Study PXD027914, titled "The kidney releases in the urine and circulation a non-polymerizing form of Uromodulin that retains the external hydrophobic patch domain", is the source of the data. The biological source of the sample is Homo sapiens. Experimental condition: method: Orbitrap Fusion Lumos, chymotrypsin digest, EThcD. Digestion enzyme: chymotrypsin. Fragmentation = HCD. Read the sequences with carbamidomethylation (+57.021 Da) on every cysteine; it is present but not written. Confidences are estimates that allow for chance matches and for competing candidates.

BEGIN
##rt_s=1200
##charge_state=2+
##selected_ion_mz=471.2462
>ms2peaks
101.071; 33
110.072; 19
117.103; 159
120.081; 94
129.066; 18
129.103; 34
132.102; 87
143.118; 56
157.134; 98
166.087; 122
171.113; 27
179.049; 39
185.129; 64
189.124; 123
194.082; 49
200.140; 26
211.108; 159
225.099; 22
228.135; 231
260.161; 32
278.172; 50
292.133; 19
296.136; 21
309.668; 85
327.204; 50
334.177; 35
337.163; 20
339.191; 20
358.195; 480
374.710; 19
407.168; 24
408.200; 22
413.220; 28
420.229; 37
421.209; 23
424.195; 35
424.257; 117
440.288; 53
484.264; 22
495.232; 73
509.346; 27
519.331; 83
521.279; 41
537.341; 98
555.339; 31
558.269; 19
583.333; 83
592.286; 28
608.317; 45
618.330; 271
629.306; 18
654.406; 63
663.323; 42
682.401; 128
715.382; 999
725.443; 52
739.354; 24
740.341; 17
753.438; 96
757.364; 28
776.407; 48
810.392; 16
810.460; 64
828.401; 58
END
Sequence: IAQAHSPAF (firm, 99%)
Chemical formula: C43H64N12O12
Explained intensity: 16%
Bonds covered: 7 of 8
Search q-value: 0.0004
Source protein: Monocyte differentiation antigen CD14 (CD14, P08571)
Location: 177-185
Peptide ends: one end was not made by the enzyme
Fragment matches: y1 = 166.087, a2 = 157.134, immonium F = 120.081, b2 = 185.129, y8 = 828.401, b8 = 776.407, b6 = 608.317, b5 = 521.279, y3 = 334.177, immonium Q = 101.071, y7 = 757.364, y7-H2O = 739.354, y4 = 421.209, immonium H = 110.072, y5 = 558.269, y6 = 629.306, y7-NH3 = 740.341, y8-H2O = 810.392